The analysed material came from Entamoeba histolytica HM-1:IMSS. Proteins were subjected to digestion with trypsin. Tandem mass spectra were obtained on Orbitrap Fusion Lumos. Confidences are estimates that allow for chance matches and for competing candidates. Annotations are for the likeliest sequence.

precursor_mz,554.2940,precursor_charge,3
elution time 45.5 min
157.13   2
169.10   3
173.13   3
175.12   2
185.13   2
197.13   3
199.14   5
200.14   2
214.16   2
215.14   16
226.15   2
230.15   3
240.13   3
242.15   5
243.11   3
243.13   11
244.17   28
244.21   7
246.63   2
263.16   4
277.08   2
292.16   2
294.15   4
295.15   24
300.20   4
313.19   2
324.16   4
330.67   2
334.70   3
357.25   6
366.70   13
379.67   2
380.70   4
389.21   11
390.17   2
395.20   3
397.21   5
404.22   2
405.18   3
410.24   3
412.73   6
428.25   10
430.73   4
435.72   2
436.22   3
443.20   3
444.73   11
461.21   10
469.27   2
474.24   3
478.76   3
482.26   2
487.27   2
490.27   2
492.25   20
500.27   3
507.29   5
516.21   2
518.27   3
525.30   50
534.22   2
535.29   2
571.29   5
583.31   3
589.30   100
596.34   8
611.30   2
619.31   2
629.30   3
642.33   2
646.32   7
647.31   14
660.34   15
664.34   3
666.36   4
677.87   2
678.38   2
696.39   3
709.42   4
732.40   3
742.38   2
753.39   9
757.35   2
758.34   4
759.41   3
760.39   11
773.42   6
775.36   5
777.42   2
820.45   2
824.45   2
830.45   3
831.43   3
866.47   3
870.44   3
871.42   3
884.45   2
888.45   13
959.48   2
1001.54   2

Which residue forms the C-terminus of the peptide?
K = lysine.

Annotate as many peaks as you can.
LA-CO internal (157.13); AP internal (169.10); LA internal (185.13); IQ-CO internal (214.16); a2+ (215.14); y2-CH4SO+ (230.15); IQ internal (242.15); b2+ (243.13); y4++ (246.63); y5-CH4SO++ (263.16); EM[Oxidation] internal (277.08); y2+ (294.15); y5++ (295.15); QLA internal (313.19); b5++ (324.16); y6++ (330.67); b6++ (380.70); EM[Oxidation]I internal (390.17); y3+ (395.20); KEM[Oxidation] internal (405.18); QLAP internal (410.24); y4-CH4SO+ (428.25); b7-H2O++ (435.72); b7-NH3++ (436.22); PPTM[Oxidation] internal (443.20); b7++ (444.73); y4-H2O+ (474.24); b4-H2O+ (482.26); y4+ (492.25); b4+ (500.27); KEM[Oxidation]I internal (518.27); y5-CH4SO+ (525.30); EKEM[Oxidation] internal (534.22); y5-H2O+ (571.29); b5-CH4SO+ (583.31); y5+ (589.30); y6-CH4SO+ (596.34); a5+ (619.31); b5-H2O+ (629.30); y6-H2O+ (642.33); b5+ (647.31); y6+ (660.34); b6-CH4SO+ (696.39); y7-CH4SO+ (709.42); a6+ (732.40); b6-H2O+ (742.38); b6+ (760.39); y7+ (773.42); b7-CH4SO+ (824.45); b7-H2O+ (870.44); b7-NH3+ (871.42); y8-NH3+ (884.45); b7+ (888.45); b8+ (1001.54)

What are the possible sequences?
{"LEKEM[Oxidation]IQLAPPTM[Oxidation]K": "99%"}
Further peaks fit a co-eluting peptide: GANLSSQYLR (2+, m/z 554.79): y1+ (175.12); b3+ (243.11); y5+ (666.36); y6+ (753.39); y7+ (866.47)